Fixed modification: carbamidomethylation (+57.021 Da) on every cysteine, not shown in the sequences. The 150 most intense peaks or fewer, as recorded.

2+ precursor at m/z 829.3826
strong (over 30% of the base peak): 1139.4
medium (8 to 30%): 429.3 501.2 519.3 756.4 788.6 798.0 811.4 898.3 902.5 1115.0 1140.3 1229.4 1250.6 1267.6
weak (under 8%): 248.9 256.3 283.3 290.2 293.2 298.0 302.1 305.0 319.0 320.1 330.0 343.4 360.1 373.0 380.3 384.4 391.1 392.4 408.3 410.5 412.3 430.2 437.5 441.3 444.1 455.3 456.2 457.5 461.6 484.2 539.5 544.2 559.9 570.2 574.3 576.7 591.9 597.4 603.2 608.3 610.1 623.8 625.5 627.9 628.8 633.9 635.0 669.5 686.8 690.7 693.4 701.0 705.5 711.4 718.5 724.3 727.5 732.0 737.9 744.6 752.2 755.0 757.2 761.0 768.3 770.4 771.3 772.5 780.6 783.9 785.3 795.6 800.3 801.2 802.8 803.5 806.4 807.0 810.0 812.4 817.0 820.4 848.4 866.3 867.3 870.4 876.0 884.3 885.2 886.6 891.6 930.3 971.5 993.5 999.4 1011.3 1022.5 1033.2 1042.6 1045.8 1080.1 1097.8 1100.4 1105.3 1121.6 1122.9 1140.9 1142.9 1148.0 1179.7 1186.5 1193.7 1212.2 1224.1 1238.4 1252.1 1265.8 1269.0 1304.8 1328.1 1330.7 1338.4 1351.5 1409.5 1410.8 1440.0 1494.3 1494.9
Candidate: TM[+15.9949]AAQPATNPDDPNAK
Confidence in the match: 99%
Modifications: oxidation on M2
Elemental formula: C67H108N20O27S
Precursor error: +5.6 ppm
Backbone bonds with an ion: 8 of 15
Specificity: one end was not made by the enzyme
Order taken from the database: T1-M2, A7-T8, P10-D11, P13-K16
Ions assigned: 302.1 b3-H2O, 391.1 b4, 429.3 y4, 430.2 y4 isotope, 501.2 b5-H2O, 519.3 b5, 544.2 y5, 705.5 y14++, 756.4 y7, 771.3 b8-NH3, 788.6 b8, 870.4 y8, 884.3 b9-H2O, 885.2 b9-H2O isotope, 902.5 b9, 1042.6 y10, 1121.6 y11-H2O, 1139.4 y11, 1140.3 y11 isotope, 1229.4 b12, 1250.6 y12-NH3, 1267.6 y12

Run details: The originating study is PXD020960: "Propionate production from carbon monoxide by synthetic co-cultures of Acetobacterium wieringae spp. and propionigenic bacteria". Organisms in this study: Acetobacterium wieringae and Anaerotignum neopropionicum DSM 3847. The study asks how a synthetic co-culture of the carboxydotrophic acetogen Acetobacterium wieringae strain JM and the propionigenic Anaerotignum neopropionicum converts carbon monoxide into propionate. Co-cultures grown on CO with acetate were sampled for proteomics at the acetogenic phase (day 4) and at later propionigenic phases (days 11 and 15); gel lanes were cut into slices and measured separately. Cell pellets lysed in SDS buffer with sonication; 60 µg protein run shortly on SDS-PAGE, lane cut into four slices, reduced, alkylated, in-gel trypsin digested, C18 cleanup; nanoLC C18 reversed phase, LTQ-Orbitrap XL positive mode, data-dependent CID MS/MS, label-free quantitation. Conditions of this sample: strain: Acetobacterium wieringae strain JM + Anaerotignum neopropionicum DSM 3847; material: cell pellet; treatment: carbon monoxide with 20 mM acetate; medium: basal medium with 1 mM formate, 0.1 g/L yeast extract, 20 mM acetate, CO/N2/CO2 (50:30:20) headspace; time: day 15; extract: SDS lysate, in-gel trypsin digest; fraction: gel slice 3. Digestion protease: trypsin. Which fragmentation method? CID. Expect fragment mass errors of up to 0.5 m/z.